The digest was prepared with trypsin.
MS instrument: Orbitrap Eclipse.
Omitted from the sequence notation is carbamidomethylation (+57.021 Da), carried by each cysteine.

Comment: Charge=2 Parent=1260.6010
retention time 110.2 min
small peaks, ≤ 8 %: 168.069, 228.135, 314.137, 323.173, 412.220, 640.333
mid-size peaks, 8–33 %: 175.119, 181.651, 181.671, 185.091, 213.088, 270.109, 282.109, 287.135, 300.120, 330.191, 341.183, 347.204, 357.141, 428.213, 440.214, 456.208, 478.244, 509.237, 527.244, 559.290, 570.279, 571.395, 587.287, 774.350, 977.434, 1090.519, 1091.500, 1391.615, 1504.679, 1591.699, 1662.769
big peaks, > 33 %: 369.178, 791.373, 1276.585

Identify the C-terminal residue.
R, arginine.

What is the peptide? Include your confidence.
IASPDGVAFASIDGELGEPSEMTAR (high, 99%)

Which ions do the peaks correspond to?
175.119 -> y1, 185.091 -> internal SP, 213.088 -> internal PD, 228.135 -> internal GVA, 270.109 -> internal PDG, 282.109 -> internal SPD-H2O, 300.120 -> internal SPD, 314.137 -> internal EPS, 347.204 -> y3, 357.141 -> internal SPDG, 369.178 -> internal PDGV, 440.214 -> internal PDGVA, 478.244 -> y4, 587.287 -> internal PDGVAF, 640.333 -> b7, 774.350 -> y7-NH3, 791.373 -> y7, 977.434 -> y9, 1090.519 -> y10, 1276.585 -> y12, 1391.615 -> y13, 1662.769 -> y16

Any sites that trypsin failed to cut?
No site was missed.

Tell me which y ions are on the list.
y1, y3, y4, y7, y9, y10, y12, y13 and y16.